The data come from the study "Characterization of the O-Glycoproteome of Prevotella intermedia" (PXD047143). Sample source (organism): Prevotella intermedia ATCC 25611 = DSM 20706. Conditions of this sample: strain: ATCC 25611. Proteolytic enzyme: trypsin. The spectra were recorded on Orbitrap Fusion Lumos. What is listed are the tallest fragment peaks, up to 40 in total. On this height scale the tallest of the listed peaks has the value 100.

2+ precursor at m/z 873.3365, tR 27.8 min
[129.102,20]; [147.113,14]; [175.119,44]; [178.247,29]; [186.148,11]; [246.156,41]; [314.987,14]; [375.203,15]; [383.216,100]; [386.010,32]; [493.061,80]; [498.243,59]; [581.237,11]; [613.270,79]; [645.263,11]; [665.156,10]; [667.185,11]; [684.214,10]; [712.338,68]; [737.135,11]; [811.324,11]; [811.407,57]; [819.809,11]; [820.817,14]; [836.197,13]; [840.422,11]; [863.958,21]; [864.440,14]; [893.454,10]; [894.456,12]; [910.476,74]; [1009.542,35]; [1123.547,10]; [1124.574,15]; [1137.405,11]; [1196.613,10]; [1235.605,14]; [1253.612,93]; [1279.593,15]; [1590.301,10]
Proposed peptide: YEM[Oxidation]EDVVVVDDHAR and an iron(III) ion in place of three protons (+52.911 Da), position not fixed by the fragments (confidence 90%)
From protein: succinate dehydrogenase (sdhA, A0A0S3UKA6) | Location: 191-204
Ions assigned:
y1	175.12
y2	246.16
y3	383.22
y4	498.24
y5	613.27
y6	712.34
y7	811.41
y8	910.48
y9	1009.54
y10	1124.57
y11	1253.61
b3	493.06
b5	737.14
b6	836.20
y8-17	893.45
y11-18	1235.61